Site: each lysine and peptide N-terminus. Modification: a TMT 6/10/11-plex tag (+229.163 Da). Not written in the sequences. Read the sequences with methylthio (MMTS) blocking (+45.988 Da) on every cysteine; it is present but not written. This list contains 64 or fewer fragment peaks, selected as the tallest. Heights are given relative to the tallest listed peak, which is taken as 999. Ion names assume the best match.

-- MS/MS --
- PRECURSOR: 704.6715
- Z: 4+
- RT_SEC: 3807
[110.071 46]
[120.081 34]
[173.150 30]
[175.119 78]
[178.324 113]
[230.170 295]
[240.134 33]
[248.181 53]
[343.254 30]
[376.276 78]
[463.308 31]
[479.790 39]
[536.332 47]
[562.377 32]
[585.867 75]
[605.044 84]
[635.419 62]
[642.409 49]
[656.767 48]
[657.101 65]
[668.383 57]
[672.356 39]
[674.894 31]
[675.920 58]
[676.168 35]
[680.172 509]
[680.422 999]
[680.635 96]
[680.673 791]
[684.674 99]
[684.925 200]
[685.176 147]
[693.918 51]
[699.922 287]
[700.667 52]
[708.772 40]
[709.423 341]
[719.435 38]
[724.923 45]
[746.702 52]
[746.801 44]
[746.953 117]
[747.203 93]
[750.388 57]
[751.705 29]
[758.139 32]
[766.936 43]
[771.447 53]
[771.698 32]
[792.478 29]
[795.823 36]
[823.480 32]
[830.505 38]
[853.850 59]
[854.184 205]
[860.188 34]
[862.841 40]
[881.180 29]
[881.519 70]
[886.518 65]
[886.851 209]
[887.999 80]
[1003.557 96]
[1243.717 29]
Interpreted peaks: 175.12 [y1] | 1003.56 [y8] | 709.42 [y10^2+] | 766.94 [y11^2+] | 823.48 [y12^2+] | 758.14 [y16^3+] | 479.79 [b5^2+] | 536.33 [b6^2+] | 585.87 [b7^2+] | 642.41 [b8^2+] | 699.92 [b9^2+] | 605.04 [b11^3+] | 708.77 [b14^3+] | 120.08 [imm F] | 230.17 [whole tag]
Candidate: AENGKLVIN(deam)GKPITIFQER - 99%
Molecular formula: C119[13C]12H218N29[15N]3O35 | Calculated monoisotopic mass: 2814.6576 Da | Explained intensity: 23% | Cleavages seen: 9 of 18 | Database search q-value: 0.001 | Order taken from the database: A1-N3, G4-K5, G10-K11, P12-T14, I15-E18

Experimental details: The biological source of the sample is Mus musculus. Experimental condition: strain: C57BL/6J; material: quadriceps muscle; extract: TiO2 phosphopeptide enrichment (acetyl-lysine flow-through); sex: male; mixed groups: young, aged, aged + Corylin, pooled reference. The digesting enzyme was trypsin. Instrument: Orbitrap Fusion Lumos.